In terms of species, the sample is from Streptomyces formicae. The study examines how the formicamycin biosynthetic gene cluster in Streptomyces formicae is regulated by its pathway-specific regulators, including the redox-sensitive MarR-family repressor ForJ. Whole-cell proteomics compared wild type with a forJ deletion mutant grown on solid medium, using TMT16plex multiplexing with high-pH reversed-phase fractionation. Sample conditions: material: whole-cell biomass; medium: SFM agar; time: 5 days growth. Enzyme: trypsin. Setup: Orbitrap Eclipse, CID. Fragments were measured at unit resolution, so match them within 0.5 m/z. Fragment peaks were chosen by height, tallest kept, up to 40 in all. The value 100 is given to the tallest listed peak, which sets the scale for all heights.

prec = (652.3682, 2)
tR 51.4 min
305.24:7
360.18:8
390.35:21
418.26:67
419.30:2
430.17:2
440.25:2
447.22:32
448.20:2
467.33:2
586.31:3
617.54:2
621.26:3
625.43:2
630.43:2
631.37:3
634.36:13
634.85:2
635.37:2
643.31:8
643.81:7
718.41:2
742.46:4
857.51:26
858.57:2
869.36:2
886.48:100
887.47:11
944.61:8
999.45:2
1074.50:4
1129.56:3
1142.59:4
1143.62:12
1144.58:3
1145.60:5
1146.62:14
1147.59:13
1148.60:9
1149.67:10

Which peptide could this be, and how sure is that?
1. [+304.2071]-IPAGVDNGTR (confidence 90%)
2. [+304.2071]-IPAGVSDGQR (confidence 5%)
The fragments do not clearly separate these candidates.

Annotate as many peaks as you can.
a1+ at 390.35 | b1+ at 418.26 | b1+ isotope at 419.30 | y4-NH3+ at 430.17 | y4+ at 447.22 | y4+ isotope at 448.20 | b3+ at 586.31 | b4-H2O+ at 625.43 | y7+ at 718.41 | b5+ at 742.46 | b6+ at 857.51 | b6+ isotope at 858.57 | y9-NH3+ at 869.36 | y9+ at 886.48 | y9+ isotope at 887.47 | b9+ at 1129.56